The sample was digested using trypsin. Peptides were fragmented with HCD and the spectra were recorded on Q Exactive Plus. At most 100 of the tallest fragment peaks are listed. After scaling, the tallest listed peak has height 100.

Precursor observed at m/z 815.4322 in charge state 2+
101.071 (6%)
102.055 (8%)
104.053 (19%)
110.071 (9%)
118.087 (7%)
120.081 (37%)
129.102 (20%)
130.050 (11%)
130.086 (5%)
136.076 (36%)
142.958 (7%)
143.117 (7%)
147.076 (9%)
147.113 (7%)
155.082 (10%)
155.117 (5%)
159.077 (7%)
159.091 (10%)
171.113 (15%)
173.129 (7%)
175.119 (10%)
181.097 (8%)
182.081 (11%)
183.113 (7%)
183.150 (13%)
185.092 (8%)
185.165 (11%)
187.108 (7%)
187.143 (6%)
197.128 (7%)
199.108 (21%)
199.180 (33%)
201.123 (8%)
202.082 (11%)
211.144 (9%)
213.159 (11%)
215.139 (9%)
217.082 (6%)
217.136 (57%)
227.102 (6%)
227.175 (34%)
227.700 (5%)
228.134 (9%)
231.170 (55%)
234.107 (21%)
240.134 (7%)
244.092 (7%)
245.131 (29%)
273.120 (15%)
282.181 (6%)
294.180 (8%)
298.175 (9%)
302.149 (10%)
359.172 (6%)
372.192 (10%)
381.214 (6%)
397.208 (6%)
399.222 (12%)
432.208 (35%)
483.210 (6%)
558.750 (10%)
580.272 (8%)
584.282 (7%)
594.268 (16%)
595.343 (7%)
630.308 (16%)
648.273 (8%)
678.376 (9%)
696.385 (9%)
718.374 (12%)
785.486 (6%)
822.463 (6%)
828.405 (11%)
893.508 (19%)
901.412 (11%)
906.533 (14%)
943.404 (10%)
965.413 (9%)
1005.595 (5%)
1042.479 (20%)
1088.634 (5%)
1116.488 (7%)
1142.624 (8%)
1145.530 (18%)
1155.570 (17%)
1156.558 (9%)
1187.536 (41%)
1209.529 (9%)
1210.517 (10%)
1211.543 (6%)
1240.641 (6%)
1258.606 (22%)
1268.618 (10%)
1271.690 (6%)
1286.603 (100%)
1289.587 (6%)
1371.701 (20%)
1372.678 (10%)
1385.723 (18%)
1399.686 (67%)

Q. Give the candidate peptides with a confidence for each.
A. MLNEDELRDAVLLV [99%]

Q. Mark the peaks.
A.
102.055 imm E
104.053 imm M
118.087 y1
213.159 y2-H2O
217.136 a2
231.170 y2
245.131 b2
359.172 b3
399.222 internal-DAVL
558.750 b9++
594.268 b10++
785.486 y7
1116.488 b9
1142.624 y10
1187.536 b10
1258.606 a11
1271.690 y11
1286.603 b11
1385.723 y12
1399.686 b12